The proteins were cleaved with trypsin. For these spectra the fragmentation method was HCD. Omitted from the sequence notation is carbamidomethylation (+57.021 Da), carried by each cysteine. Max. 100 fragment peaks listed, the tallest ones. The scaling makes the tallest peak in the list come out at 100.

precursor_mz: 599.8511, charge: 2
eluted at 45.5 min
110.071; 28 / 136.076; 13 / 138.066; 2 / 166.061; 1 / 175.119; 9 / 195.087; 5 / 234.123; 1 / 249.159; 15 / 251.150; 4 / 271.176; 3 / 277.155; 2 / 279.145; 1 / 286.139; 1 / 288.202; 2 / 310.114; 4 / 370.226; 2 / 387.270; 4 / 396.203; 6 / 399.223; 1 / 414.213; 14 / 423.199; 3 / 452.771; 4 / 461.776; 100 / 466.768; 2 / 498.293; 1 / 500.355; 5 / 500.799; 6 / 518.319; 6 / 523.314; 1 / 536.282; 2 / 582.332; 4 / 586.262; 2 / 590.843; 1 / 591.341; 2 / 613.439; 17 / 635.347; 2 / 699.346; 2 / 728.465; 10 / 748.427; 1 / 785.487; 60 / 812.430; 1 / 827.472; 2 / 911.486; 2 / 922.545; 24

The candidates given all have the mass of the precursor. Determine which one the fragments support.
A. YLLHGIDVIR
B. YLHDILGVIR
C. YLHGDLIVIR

YLHGDLIVIR (C).

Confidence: 99%
Annotation: 110.071 = H immonium, 136.076 = Y immonium, 175.119 = y1, 195.087 = int. HG, 249.159 = a2, 251.150 = int. LH, 271.176 = y2-NH3, 277.155 = b2, 286.139 = int. GDL, 288.202 = y2, 310.114 = int. HGD, 387.270 = y3, 396.203 = b3-H2O, 399.223 = int. GDLI, 414.213 = b3, 423.199 = int. LHGD, 452.771 = y8-H2O++, 461.776 = y8++, 500.355 = y4, 518.319 = y9++, 586.262 = b5, 590.843 = p-H2O++, 591.341 = p-NH3++, 613.439 = y5, 699.346 = b6, 728.465 = y6, 785.487 = y7, 812.430 = b7, 922.545 = y8